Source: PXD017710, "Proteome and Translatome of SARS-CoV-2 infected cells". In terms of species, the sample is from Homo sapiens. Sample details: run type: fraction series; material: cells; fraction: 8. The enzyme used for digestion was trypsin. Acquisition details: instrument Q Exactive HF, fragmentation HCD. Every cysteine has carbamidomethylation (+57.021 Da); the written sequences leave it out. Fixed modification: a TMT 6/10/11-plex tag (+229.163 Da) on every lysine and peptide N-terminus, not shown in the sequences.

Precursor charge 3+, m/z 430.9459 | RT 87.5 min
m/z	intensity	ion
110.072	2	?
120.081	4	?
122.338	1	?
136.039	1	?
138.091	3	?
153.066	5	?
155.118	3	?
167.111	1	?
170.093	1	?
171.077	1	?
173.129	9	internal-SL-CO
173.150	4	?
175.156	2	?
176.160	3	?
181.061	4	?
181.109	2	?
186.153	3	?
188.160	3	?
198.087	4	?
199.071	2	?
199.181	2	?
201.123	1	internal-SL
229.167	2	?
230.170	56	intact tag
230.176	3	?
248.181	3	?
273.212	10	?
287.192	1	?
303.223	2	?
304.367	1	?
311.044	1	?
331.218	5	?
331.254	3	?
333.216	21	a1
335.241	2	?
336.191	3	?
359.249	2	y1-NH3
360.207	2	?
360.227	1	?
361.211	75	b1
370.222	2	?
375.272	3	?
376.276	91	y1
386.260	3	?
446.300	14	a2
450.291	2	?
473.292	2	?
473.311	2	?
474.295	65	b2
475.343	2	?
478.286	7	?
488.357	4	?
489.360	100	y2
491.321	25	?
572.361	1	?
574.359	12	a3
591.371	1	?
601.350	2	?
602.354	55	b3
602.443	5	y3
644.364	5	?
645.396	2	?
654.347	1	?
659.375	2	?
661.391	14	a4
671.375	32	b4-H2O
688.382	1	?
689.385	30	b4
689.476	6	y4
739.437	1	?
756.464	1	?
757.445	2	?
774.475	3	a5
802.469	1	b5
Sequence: MLQSLLK
Conf.: 0.95
Modified residues: only the fixed ones; Chemical formula: C53[13C]8H109N11[15N]2O14S; Monoisotopic mass: 1289.8147 Da; Precursor mass error: +0.9 ppm; Share of listed intensity explained: 78%; Backbone bonds with an ion: 6 of 6; Neutral mass: 1289.816 Da